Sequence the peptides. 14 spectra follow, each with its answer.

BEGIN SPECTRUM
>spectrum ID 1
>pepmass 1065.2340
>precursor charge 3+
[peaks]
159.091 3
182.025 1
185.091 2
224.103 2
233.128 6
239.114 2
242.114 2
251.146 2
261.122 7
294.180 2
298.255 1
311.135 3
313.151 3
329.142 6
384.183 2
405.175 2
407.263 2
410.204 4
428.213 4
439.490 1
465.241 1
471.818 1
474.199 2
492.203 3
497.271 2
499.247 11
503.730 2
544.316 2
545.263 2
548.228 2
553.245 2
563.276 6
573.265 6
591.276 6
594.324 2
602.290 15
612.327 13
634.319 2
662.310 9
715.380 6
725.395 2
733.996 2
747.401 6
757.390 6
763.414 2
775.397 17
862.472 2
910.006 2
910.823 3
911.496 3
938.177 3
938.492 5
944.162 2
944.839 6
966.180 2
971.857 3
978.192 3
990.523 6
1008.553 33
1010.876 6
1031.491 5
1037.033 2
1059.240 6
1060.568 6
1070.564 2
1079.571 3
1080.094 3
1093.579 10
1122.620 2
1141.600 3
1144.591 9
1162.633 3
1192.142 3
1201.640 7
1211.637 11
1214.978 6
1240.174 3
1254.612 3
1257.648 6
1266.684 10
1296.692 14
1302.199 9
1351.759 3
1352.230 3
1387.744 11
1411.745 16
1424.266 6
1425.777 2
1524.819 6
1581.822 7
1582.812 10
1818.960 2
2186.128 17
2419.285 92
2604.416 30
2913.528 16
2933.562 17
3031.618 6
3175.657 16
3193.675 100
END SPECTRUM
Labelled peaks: y4 465.241, y5 +H 602.290, y6 +L 715.380, y8 +PV 911.496, y9 +P 1008.553, y12 +HEL 1387.744, y13 +H 1524.819, y14 +G 1581.822, y21 2419.285, y22(2+) +L 1266.684, y23(2+) +A 1302.199, y24(2+) +V 1351.759, y27 +SGS 2933.562, y28(3+) +P 1010.876, b2 +YP 261.122, b4 +SG 405.175, b5 +S 492.203, b6 +V 591.276, b7 +A 662.310, b8 +L 775.397, b19(2+) 1037.033, b20 +L 2186.128, b20(2+) 1093.579, b23(2+) +PPV 1240.174, b24(2+) +L 1296.692, y21-NH3(2+) 1201.640, b5-H2O 474.199, b6-H2O 573.265, b8-H2O 757.390, b27-H2O 2913.528, a2 233.128, a7 634.319, a8 747.401, precursor-H2O(3+) 1059.240, precursor 3193.675, int(PS) 185.091, int(PSG-H2O) 224.103, int(HT) 239.114, int(PSG) 242.114, int(PPV) 294.180, int(PSQ) 313.151, int(PSGS) 329.142, int(LPPV) 407.263, int(PSGSV) 428.213, int(PSGSVA) 499.247, int(PSQWLL) 725.395, W immonium 159.091
Sequences that fit:
  YPSGSVALPSQWLLIGHHELPPVLHTTML (prob. 99%)
Theoretical neutral mass: 3192.6794 Da
Mass error: +0.2 ppm
Protein: Serine/threonine-protein kinase/endoribonuclease IRE2 (ERN2, Q76MJ5)
Species: Homo sapiens

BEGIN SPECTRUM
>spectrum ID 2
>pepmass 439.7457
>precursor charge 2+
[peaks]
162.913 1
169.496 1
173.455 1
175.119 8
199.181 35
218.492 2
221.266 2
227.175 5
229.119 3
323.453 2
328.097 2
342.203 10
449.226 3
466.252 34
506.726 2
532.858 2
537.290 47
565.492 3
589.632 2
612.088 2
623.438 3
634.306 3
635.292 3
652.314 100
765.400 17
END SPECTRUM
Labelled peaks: y1 +R 175.119, y4 +PGH 466.252, y5 +A 537.290, y6 +D 652.314, y7 +I 765.400, b2 +II 227.175, b3 +D 342.203, y4-NH3 449.226, y6-H2O 634.306, y6-NH3 635.292, a2 199.181, int(ID) 229.119
Sequences that fit:
  IIDAPGHR (prob. 99%)
Theoretical neutral mass: 877.4770 Da
Mass error: -0.2 ppm

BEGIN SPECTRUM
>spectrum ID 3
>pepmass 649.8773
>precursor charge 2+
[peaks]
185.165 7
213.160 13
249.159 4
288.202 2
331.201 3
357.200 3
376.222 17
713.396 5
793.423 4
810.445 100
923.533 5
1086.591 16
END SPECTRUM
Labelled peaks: y2 +LR 288.202, y6 713.396, y6(2+) 357.200, y7 +P 810.445, y8 +I 923.533, y9 +Y 1086.591, b2 +LV 213.160, b3 +Y 376.222, y7-NH3 793.423, a2 185.165
Sequences that fit:
  LVYIPPQAELR (prob. 99%)
Theoretical neutral mass: 1297.7394 Da
Mass error: +0.5 ppm
Protein: Acetyl-CoA carboxylase 1 (ACACA, Q13085)
Species: Homo sapiens

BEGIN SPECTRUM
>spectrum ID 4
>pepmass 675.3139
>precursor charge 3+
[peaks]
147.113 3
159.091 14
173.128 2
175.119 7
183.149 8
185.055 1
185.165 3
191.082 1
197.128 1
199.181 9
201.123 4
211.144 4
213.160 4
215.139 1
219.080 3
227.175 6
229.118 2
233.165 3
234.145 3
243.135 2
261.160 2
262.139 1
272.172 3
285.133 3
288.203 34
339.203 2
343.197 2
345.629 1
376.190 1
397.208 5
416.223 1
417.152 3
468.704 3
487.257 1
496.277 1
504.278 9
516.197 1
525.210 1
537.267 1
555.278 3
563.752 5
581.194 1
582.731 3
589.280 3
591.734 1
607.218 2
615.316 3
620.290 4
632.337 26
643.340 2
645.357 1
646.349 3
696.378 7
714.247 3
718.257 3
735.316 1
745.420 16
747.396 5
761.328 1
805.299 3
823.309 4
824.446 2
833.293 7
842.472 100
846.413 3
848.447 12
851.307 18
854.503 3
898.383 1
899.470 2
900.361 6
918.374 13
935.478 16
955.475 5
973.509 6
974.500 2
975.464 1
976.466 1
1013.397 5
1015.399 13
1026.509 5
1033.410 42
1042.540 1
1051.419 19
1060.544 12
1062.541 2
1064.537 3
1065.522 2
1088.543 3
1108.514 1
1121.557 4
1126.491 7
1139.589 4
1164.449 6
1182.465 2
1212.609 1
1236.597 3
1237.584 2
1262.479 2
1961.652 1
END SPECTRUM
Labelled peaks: y1 +R 175.119, y2 +L 288.203, y4 +TD 504.278, y5 +Q 632.337, y6 +L 745.420, y7 +P 842.472, y8 +M 973.509, y8(2+) 487.257, y9 +S 1060.544, b5 714.247, b6 +H 851.307, b8 +IS 1051.419, b9 +M 1182.465, b9(2+) 591.734, y9-H2O 1042.540, b6-H2O 833.293, b6-H2O(2+) 417.152, b8-H2O 1033.410, b9-H2O 1164.449, b9-H2O(2+) 582.731, b10-NH3 1262.479, a6 823.309, int(IS-CO) 173.128, int(PL-CO) 183.149, int(IS) 201.123, int(PL) 211.144, int(SM) 219.080, int(DL) 229.118, int(PLQ) 339.203, int(LQT) 343.197, int(PLQTD) 555.278, W immonium 159.091
Sequences that fit:
  DNW(diox)HEHISMPLQTDLR (prob. 85%)
  another sequence or form (prob. 15%)
Theoretical neutral mass: 2022.9218 Da
Mass error: -0.9 ppm
Protein: Serine/threonine-protein kinase/endoribonuclease IRE2 (ERN2, Q76MJ5)
Species: Homo sapiens

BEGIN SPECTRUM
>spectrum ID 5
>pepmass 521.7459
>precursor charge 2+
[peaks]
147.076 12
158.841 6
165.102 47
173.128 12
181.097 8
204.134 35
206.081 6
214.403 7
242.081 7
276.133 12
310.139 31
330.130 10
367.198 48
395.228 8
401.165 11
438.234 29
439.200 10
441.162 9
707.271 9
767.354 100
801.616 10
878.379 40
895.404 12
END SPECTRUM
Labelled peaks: y2 +GK 204.134, y3 +Y 367.198, y4 +A 438.234, y7 +DDV 767.354, y8 +Q 895.404, b2 +FQ 276.133, y8-H2O(2+) 439.200, int(DDV) 330.130, int(DDVA) 401.165
Sequences that fit:
  FQDDVAYGK (prob. 99%)
Theoretical neutral mass: 1041.4767 Da
Mass error: +0.5 ppm
Protein: Unconventional myosin-Id (MYO1D, O94832)
Species: Homo sapiens

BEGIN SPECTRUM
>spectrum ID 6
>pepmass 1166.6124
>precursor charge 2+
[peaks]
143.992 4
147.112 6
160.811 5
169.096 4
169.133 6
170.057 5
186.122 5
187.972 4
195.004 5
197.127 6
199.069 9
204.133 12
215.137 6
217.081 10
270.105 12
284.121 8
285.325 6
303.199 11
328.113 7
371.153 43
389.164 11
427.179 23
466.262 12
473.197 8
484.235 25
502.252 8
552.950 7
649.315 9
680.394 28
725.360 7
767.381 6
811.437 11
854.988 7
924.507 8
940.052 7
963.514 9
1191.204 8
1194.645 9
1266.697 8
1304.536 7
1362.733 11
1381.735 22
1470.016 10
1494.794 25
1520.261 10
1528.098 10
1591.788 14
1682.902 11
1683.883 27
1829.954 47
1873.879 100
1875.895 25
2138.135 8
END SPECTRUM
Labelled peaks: y1 +K 147.112, y2 +G 204.133, y3 +V 303.199, y4 +Y 466.262, y6 +TL 680.394, y7 +M 811.437, y8 +L 924.507, y11 +TQL 1266.697, y12 +D 1381.735, y13 +L 1494.794, y15 +ST 1682.902, y16 +F 1829.954, b2 +DT 217.081, b4 +AT 389.164, b5 +L 502.252, b6 +F 649.315, y2-H2O 186.122, y17-NH3(2+) 963.514, b2-H2O 199.069, b3-H2O 270.105, b4-H2O 371.153, b5-H2O 484.235, int(TL-H2O) 197.127, int(TL) 215.137
Sequences that fit:
  DTATLFSTLDTQLLMTLYVGK as its M+1 isotope (prob. 99%)
Theoretical neutral mass: 2330.2080 Da
Protein: Serine/threonine-protein kinase/endoribonuclease IRE2 (ERN2, Q76MJ5)
Species: Homo sapiens

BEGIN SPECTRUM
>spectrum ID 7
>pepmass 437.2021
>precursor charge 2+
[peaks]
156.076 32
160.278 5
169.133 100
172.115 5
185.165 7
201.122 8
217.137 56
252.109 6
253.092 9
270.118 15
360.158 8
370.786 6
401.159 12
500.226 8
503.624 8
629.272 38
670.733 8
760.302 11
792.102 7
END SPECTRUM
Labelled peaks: y1 +H 156.076, y2 +N 270.118, y3 +M 401.159, y4 +V 500.226, y5 +E 629.272, y6 +M 760.302, y2-H2O 252.109, y2-NH3 253.092, a2 217.137, int(MEV) 360.158
Sequences that fit:
  LMEVMNH (prob. 99%)
Theoretical neutral mass: 872.3884 Da
Mass error: +1.4 ppm
Protein: Villin-1 (VIL1, P09327)
Species: Homo sapiens

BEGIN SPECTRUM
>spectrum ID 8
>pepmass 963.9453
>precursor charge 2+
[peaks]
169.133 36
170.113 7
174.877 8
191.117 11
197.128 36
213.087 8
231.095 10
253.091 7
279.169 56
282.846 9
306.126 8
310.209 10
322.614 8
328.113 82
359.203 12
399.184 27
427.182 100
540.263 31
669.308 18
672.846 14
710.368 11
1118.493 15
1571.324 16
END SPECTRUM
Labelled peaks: y2 +FL 279.169, b3 +DDP 328.113, b4 +V 427.182, b5 +I 540.263, b6 +E 669.308, a4 399.184, int(PV-CO) 169.133, int(PV) 197.128, int(DP) 213.087, int(TE) 231.095, int(PVI) 310.209
Sequences that fit:
  DDPVIEGPMYVTEMAFL (prob. 90%)
Theoretical neutral mass: 1925.8791 Da
Mass error: -1.6 ppm
Protein: Serine/threonine-protein kinase/endoribonuclease IRE2 (ERN2, Q76MJ5)
Species: Homo sapiens

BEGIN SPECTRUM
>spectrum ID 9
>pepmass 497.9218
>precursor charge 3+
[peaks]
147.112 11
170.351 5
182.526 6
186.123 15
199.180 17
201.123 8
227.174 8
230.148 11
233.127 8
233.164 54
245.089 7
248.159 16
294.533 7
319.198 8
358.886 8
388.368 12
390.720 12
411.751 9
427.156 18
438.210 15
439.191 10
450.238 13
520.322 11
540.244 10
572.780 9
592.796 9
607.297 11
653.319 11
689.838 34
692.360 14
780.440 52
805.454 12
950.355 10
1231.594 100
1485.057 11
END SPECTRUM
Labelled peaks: y1 +K 147.112, y2 +T 248.159, y3 +A 319.198, y4 +M 450.238, y6 +IE 692.360, y7 +L 805.454, y10(2+) +SDH 572.780, y11 +S 1231.594, y12(2+) +F 689.838, y2-H2O 230.148, y11-H2O(2+) 607.297, a2 233.164, int(LI-CO) 199.180, int(LI) 227.174, int(SSDH) 427.156
Sequences that fit:
  LFSSDHLIEMATK (prob. 99%)
Theoretical neutral mass: 1490.7439 Da
Mass error: -0.2 ppm
Protein: Unconventional myosin-Ib (MYO1B, O43795)
Species: Homo sapiens

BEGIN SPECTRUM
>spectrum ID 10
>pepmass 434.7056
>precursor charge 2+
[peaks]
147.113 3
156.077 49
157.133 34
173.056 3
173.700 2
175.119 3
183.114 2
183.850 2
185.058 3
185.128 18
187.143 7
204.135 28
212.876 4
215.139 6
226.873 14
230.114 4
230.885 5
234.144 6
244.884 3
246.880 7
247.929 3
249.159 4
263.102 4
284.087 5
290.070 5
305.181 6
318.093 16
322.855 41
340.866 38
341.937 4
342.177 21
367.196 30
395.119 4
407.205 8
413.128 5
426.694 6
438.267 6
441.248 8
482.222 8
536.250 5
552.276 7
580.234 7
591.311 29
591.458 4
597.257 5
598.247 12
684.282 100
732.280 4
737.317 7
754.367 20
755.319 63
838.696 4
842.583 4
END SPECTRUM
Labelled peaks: y1 +K 147.113, y2 +G 204.135, y3 +Y 367.196, y4 +D 482.222, y5 +D 597.257, y6 +S 684.282, y7 +A 755.319, b2 +LA 185.128, y7-H2O 737.317, a2 157.133, int(SDD) 318.093
Sequences that fit:
  LASDDYGK (prob. 99%)
Theoretical neutral mass: 867.3974 Da
Mass error: -0.9 ppm
Protein: Spectrin alpha chain, non-erythrocytic 1 (SPTAN1, Q13813)
Species: Homo sapiens

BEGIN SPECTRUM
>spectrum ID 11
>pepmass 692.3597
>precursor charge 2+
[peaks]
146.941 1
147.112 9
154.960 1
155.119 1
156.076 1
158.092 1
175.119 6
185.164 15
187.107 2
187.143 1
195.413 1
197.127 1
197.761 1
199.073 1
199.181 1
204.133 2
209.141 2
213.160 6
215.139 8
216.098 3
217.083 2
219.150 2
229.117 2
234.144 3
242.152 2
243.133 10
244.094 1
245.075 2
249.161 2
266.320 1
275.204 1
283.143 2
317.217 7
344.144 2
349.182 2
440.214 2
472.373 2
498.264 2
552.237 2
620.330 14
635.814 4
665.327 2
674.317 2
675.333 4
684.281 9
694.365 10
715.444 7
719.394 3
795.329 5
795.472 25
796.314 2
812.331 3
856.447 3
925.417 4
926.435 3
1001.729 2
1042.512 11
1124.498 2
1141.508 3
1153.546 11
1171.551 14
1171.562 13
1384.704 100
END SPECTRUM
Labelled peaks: y1 +K 147.112, y3 +GL 317.217, y6 +TSD 620.330, y7 +V 719.394, y8 +H 856.447, y10 +GE 1042.512, y11 +E 1171.562, y12(2+) +V 635.814, b2 +LV 213.160, b6 665.327, y11-H2O 1153.546, a2 185.164
Sequences that fit:
  LVEGEHVTSDGLK (prob. 99%)
Theoretical neutral mass: 1382.7042 Da
Mass error: +0.5 ppm
Protein: Unconventional myosin-Vc (MYO5C, Q9NQX4)
Species: Homo sapiens

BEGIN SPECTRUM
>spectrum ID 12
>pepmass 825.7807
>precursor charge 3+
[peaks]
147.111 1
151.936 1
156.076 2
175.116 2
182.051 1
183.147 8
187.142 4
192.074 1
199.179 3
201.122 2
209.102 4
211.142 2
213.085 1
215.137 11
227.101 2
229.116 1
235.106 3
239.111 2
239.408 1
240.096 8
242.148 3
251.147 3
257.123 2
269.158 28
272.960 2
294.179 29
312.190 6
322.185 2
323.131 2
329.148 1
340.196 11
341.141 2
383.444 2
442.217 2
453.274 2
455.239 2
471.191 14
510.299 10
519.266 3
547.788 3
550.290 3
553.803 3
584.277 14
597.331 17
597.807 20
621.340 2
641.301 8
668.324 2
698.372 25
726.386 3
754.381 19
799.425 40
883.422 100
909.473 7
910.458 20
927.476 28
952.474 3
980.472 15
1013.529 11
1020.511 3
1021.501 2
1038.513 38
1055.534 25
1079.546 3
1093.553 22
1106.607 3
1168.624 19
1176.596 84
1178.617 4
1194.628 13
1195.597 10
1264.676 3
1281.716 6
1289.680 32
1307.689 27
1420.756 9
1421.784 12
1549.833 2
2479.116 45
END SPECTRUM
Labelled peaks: y2 +HL 269.158, y3 +A 340.196, y4 +L 453.274, y5 +G 510.299, y6 +S 597.331, y7 +T 698.372, y8 +T 799.425, y9 +Q 927.476, y10 +Q 1055.534, y11 +L 1168.624, y12 +L 1281.716, b4 471.191, b5 +L 584.277, b6 +G 641.301, b7 +L 754.381, b8 +E 883.422, b8(2+) 442.217, b9 +P 980.472, b10 +I 1093.553, b11 +T 1194.628, b11(2+) 597.807, b12 +L 1307.689, b13 +L 1420.756, y2-H2O 251.147, y3-H2O 322.185, y9-H2O 909.473, y9-NH3 910.458, y9-H2O(2+) 455.239, y10-NH3 1038.513, y10-H2O(2+) 519.266, y12-NH3 1264.676, b4-H2O(2+) 227.101, b11-H2O 1176.596, b12-H2O 1289.680, a2 235.106, a7 726.386, a9 952.474, int(PI-CO) 183.147, int(IT-CO) 187.142, int(AH) 209.102, int(PI) 211.142, int(IT) 215.137, int(LQ) 242.148, int(QQ) 257.123, int(PIT-H2O) 294.179, int(PIT) 312.190
Sequences that fit:
  DFAHLGLEPITLLQQTTSGLAHL (prob. 99%)
Theoretical neutral mass: 2474.3169 Da
Mass error: +1.4 ppm
Protein: Serine/threonine-protein kinase/endoribonuclease IRE1 (ERN1, O75460)
Species: Homo sapiens

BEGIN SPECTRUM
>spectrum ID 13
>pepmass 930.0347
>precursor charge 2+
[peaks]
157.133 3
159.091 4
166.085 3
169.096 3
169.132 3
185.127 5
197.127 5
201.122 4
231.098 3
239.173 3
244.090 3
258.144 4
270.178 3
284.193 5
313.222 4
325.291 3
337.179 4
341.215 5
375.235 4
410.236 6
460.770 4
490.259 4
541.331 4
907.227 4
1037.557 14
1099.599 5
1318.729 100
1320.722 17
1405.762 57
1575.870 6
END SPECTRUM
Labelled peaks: y3 +LSR 375.235, y4 +D 490.259, y9 1037.557, y12 +PAL 1318.729, y13 +S 1405.762, y15 +GL 1575.870, b2 +LA 185.127, b3 +V 284.193, b4 +G 341.215, b6 +LS 541.331, a2 157.133, a4 313.222, int(PA) 169.096, int(LS) 201.122, int(GLS) 258.144, int(VGL) 270.178
Sequences that fit:
  LAVGLSPALTAVLYDLSR (prob. 90%)
Theoretical neutral mass: 1858.0564 Da
Mass error: -0.8 ppm
Protein: Serine/threonine-protein kinase mTOR (MTOR, P42345)
Species: Homo sapiens

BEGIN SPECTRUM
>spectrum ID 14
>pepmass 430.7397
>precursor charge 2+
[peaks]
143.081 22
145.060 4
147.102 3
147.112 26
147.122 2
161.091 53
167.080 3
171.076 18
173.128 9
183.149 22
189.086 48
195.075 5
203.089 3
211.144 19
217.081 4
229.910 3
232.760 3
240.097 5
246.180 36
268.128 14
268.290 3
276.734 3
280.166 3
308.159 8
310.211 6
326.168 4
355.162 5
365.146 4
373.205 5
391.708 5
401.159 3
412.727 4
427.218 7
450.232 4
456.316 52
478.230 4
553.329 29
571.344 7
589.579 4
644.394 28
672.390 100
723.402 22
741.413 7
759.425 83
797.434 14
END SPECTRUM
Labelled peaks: y1 +K 147.112, y2 +V 246.180, y4 +PI 456.316, y5 +S(fo) 571.344, y6 +T 672.390, y7 +S 759.425, b2 +TS 189.086, y5-H2O 553.329, y7-H2O 741.413, b2-H2O 171.076, a2 161.091, int(PI-CO) 183.149, int(PI) 211.144, int(TS(fo)) 217.081, int(S(fo)PI-H2O) 308.159, int(PIV) 310.211, int(S(fo)PI) 326.168, int(TS(fo)PI) 427.218
Sequences that fit:
  TSTS(fo)PIVK (prob. 90%)
Theoretical neutral mass: 859.4651 Da
Mass error: -0.3 ppm

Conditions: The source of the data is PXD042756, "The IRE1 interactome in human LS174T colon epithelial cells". Organism: Homo sapiens. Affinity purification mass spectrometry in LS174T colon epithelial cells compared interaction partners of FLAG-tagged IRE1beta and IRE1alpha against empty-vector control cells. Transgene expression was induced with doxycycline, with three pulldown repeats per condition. The enzyme used for digestion was trypsin. Analysis was carried out on Q Exactive. Charge deconvolution was applied to those fragments whose charge was readable.